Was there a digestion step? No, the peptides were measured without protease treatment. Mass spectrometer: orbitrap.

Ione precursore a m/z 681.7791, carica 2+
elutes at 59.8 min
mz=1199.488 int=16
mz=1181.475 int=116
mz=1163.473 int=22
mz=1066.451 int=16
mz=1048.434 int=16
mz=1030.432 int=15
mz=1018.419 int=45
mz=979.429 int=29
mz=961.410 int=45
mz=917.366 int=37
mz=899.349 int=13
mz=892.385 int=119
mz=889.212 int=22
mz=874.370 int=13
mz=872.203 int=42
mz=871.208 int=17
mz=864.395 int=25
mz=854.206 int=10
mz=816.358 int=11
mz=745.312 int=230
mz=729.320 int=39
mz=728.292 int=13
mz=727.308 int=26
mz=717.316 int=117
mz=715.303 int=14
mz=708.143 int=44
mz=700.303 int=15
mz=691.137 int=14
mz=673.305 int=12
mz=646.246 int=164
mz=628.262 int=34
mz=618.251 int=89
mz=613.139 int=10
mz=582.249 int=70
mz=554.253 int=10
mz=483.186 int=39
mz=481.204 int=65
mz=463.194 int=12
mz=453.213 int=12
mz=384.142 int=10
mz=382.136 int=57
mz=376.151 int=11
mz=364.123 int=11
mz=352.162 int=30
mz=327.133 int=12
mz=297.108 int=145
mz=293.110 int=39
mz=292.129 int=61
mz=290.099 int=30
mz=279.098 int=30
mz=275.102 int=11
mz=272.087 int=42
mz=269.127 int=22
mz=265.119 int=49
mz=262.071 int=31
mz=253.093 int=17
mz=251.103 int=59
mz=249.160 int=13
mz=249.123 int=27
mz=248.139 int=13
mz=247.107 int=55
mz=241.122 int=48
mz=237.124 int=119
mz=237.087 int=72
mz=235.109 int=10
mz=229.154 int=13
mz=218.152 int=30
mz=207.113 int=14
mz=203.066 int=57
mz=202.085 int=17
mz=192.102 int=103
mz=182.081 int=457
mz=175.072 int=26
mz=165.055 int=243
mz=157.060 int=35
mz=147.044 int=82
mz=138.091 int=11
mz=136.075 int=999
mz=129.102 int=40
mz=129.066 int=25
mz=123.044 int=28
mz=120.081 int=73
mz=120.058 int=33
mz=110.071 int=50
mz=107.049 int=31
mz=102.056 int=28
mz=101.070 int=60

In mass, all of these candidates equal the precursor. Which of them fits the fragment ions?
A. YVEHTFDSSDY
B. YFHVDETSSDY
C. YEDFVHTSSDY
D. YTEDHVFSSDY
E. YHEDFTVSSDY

D, namely YTEDHVFSSDY.

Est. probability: 99%
Identified fragments:
immonium E: 102.06
immonium H: 110.07
immonium F: 120.08
immonium Y: 136.08
int SS-H2O: 157.06
int SS: 175.07
y1: 182.08
int SD: 203.07
int FS-CO: 207.11
int FS: 235.11
a2: 237.12
b2-H2O: 247.11
int DH: 253.09
b2: 265.12
int SSD-H2O: 272.09
y2-H2O: 279.10
int SSD: 290.10
y2: 297.11
int DHV: 352.16
int EDH-H2O: 364.12
b3-H2O: 376.15
int EDH: 382.14
y3: 384.14
b8-H2O^2: 481.20
int TEDH: 483.19
y5: 618.25
b5: 646.25
y6: 717.32
b6-H2O: 727.31
b6: 745.31
a7: 864.40
b7-H2O: 874.37
b7: 892.39
b8-H2O: 961.41
b8: 979.43
b9-H2O: 1048.43
b9: 1066.45
b10-H2O: 1163.47
b10: 1181.48
y10: 1199.49